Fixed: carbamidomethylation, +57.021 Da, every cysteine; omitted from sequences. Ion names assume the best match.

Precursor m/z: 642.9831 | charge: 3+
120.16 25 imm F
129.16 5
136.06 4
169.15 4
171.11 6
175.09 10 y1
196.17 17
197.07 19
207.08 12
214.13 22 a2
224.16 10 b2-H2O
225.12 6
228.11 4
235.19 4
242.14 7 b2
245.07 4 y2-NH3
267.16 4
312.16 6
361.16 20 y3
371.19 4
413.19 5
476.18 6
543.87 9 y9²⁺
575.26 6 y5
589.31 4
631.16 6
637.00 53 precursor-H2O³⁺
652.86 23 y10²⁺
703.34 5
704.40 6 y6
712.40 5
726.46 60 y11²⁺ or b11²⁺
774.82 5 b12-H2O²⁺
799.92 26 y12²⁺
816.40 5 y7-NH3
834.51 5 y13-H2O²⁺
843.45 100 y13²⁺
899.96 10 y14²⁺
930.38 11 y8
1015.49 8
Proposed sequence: QLSFFW[Dioxidation]RPEEVDVSR
Estimated confidence: leaning, 80%
Competing matches: something unlisted [doubtful, 20%]

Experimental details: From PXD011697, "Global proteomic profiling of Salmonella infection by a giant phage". The sample comes from Salmonella phage SPN3US. Recorded for this sample: material: cells; medium: M9CA medium with glucose. Enzymatic digestion was performed using trypsin. Data acquired on Orbitrap Fusion Lumos. The fragment scans are low resolution (about ±0.5 m/z).